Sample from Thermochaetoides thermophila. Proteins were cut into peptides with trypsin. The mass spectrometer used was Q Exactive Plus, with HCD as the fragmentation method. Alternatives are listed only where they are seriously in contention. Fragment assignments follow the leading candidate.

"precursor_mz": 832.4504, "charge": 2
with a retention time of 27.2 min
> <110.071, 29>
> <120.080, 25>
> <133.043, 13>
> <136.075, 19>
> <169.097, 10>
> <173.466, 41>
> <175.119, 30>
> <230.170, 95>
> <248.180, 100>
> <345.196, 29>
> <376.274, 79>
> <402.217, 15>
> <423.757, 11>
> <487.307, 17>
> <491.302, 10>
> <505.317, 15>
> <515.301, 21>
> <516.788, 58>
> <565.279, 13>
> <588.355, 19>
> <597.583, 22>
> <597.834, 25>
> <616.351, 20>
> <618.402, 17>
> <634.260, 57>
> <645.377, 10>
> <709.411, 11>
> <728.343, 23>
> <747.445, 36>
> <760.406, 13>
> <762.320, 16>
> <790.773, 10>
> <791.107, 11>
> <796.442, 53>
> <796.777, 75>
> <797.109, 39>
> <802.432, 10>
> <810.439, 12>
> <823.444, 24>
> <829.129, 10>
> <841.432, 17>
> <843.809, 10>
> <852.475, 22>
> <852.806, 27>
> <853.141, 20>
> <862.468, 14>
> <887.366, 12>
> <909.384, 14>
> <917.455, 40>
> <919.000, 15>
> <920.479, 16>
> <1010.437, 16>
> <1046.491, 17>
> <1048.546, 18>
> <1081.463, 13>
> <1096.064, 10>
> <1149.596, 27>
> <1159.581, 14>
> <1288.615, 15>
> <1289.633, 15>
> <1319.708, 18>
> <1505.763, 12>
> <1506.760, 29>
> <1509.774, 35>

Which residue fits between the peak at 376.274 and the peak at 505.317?
Delta = 129.043; match: glutamate (E) (residue mass 129.043).

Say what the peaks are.
y(1) +K(tmt) (376.274), y(2) +E (505.317), y(3) +L (618.402), y(4) +E (747.445), y(5) +D (862.468), y(6) +W (1048.546), y(7) +T (1149.596), y(9) +GL (1319.708), b(1) +(tmt)-D (345.196), b(2) +G (402.217), b(3) +L (515.301), b(4) +T (616.351), b(5) +W (802.432), b(6) +D (917.455), b(7) +E (1046.491), b(8) +L (1159.581), b(9) +E (1288.615), a(3) (487.307), a(4) (588.355), precursor-H2O++ (823.444), cleaved tag (230.170)

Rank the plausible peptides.
(tmt)-DGLTWDELEK(tmt) [almost certain, 99%]

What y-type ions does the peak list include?
y1, y2, y3, y4, y5, y6, y7 and y9.

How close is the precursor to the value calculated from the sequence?
Theoretical m/z 832.4508; mass error -0.5 ppm.

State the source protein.
Magnesium-dependent phosphatase-like protein (CTHT_0037470, G0S7Y7, Chaetomium thermophilum), residues 189 to 198.